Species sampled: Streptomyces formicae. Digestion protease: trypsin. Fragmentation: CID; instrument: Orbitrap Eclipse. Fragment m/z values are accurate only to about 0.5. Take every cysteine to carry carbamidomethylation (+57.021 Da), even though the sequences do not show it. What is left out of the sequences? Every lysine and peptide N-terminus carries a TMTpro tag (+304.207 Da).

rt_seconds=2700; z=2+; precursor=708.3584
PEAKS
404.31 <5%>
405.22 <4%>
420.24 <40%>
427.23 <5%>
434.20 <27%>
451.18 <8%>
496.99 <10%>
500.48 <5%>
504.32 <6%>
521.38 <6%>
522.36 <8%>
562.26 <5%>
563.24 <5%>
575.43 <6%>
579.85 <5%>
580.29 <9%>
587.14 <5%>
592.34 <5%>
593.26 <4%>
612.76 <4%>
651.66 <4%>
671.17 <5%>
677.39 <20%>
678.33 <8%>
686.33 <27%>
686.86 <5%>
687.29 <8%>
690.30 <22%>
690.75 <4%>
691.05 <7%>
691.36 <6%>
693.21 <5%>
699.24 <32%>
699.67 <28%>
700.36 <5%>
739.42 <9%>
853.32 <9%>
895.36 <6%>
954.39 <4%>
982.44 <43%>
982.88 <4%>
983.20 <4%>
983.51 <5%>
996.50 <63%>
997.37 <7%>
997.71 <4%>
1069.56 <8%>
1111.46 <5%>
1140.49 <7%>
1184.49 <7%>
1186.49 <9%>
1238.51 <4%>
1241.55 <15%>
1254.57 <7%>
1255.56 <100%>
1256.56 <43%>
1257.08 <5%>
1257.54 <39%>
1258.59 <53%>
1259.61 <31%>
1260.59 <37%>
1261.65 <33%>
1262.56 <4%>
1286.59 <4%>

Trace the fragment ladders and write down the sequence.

Precursor at m/z 708.3584 and 2+, hence neutral mass 1414.702 Da.

y series, C-terminal residue first, counted from water plus a proton (19.018):
y ion 434.20: +415.18 = a gap, left open
y ion 563.24: +129.04 = E
y ion 895.36: +332.12 = a gap, left open
y ion 996.50: +101.14 = T
The last y ion falls 419.21 short of MH+, which corresponds to D with the terminal +304.21

With a proton (1.007) as the starting point, the b ladder from the N-terminus reads:
b1 420.24: +419.23 = D with the terminal +304.21
b2 521.38: +101.14 = T
b3 592.34: +70.96 = A
b5 853.32: +260.98 = a gap that could be C(+57.02) + T, or F + N, or M(+15.99) + N
b6 982.44: +129.12 = E
b7 1069.56: +87.12 = S
b8 1140.49: +70.93 = A
b9 1241.55: +101.06 = T
Gap between the last b ion and the whole peptide (MH+, less water): 156.15 = R

Partial sequence: DTA(260.98 Da)ESATR.

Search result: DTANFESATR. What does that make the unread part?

NF weighs 261.111, for the gap of 260.98.
Peptide mass: 1414.701 Da (calculated).

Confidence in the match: 98%
Assignments:
| m/z | ion |
|---|---|
| 420.24 | b1 |
| 434.20 | y4 |
| 521.38 | b2 |
| 563.24 | y5 |
| 592.34 | b3 |
| 693.21 | y6-NH3 |
| 699.24 | precursor-H2O++ |
| 853.32 | b5 |
| 895.36 | y8 |
| 982.44 | b6 |
| 996.50 | y9 |
| 997.37 | y9 iso1 |
| 1069.56 | b7 |
| 1140.49 | b8 |
| 1241.55 | b9 |